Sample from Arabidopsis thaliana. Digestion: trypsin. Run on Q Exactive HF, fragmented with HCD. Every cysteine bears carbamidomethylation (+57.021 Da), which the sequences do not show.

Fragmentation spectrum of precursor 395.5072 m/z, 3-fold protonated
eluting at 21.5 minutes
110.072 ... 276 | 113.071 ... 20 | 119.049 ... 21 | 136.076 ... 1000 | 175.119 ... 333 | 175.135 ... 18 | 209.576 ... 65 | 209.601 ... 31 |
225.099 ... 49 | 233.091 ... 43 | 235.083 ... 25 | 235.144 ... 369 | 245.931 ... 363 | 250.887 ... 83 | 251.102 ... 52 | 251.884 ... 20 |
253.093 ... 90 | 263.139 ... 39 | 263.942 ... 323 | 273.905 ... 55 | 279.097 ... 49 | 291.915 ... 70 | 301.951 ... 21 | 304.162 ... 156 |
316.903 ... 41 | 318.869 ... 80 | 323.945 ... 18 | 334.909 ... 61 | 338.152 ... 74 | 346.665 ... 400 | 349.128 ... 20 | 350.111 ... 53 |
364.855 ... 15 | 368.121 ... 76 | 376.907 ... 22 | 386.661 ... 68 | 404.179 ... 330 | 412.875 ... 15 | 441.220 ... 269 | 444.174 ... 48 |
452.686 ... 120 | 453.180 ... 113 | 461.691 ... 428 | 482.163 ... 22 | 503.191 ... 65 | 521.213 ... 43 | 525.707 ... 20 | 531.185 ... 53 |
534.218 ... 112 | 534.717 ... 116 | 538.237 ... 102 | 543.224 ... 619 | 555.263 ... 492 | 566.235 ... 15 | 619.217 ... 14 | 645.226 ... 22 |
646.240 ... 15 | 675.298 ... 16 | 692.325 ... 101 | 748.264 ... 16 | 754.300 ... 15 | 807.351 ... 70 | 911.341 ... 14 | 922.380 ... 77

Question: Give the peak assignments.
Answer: {"175.119": "y1+", "304.162": "y2+", "441.220": "y3+", "555.263": "y4+", "692.325": "y5+", "346.665": "y5++", "807.351": "y6+", "404.179": "y6++", "922.380": "y7+", "461.691": "y7++", "543.224": "y8++", "263.139": "b2+", "538.237": "y4-NH3+", "675.298": "y5-NH3+", "338.152": "y5-NH3++", "452.686": "y7-H2O++", "453.180": "y7-NH3++", "534.218": "y8-H2O++", "235.144": "a2+", "225.099": "internal DH-CO", "251.102": "internal YD-CO", "253.093": "internal DH", "279.097": "internal YD", "368.121": "internal DDH", "482.163": "internal DDHN", "531.185": "internal YDDH", "110.072": "immonium H", "136.076": "immonium Y", "534.717": "y8-H2O++ isotope"}

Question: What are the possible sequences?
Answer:
  VYDDHNHER (99%)

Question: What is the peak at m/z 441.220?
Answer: m/z 441.220: y3+, the last 3 residues (HER), charge 1+.

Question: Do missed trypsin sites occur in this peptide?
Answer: None were missed.

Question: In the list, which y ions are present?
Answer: y1, y2, y3, y4, y5, y6, y7 and y8.

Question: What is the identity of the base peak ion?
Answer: The m/z 136.076 peak is immonium Y, meaning the immonium ion of tyrosine.